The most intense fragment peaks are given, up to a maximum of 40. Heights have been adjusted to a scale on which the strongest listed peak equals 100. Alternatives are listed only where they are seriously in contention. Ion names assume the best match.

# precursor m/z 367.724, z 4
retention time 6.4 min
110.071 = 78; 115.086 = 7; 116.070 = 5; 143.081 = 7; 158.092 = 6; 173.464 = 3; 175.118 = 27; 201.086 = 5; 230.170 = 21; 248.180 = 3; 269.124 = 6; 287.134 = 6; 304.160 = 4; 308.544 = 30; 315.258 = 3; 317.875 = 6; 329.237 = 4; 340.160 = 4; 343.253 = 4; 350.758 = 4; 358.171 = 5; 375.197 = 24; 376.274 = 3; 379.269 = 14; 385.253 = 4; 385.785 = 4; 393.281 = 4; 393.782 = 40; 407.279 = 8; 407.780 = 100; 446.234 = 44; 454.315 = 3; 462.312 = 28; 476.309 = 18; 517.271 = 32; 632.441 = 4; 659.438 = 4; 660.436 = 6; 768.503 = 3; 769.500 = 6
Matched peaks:
* 175.118 = y1
* 304.160 = y2
* 375.197 = y3
* 446.234 = y4
* 517.271 = y5
* 343.253 = b1
* 350.758 = b2^2
* 379.269 = b3^2
* 407.780 = b4^2
* 476.309 = b5^2
* 317.875 = b5^3
* 158.092 = y1-NH3
* 287.134 = y2-NH3
* 358.171 = y3-NH3
* 315.258 = a1
* 115.086 = internal-AA-CO
* 143.081 = internal-AA
* 201.086 = internal-AE
* 110.071 = H immonium
* 230.170 = tag ion
Candidate: [TMT6plex]-IK[TMT6plex]GGHAAAER (0.99)
Modifications: a TMT 6/10/11-plex tag on the N-terminus and a TMT 6/10/11-plex tag on K2 | Molecular formula: C58[13C]8H112N18[15N]2O17 | Matched intensity: 71% | Cleavages seen: 9 of 9 | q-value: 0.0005 | From protein: cystathionine gamma-lyase (CTHT_0061090, G0SF78) | Location: 322-331 | Taxon: Chaetomium thermophilum | Residues the ladder does not order: none

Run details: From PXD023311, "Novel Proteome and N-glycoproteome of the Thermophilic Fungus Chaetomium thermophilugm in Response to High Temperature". The sample comes from Thermochaetoides thermophila. Sample details: strain: CGMCC 3.17990; material: mycelium; medium: CCM medium; time: 3 days growth; temperature: 30, 50 and 55 °C mixed in one TMT set; fraction: 16. For digestion, trypsin was used. Fragmentation was carried out by HCD, with Q Exactive Plus as the instrument.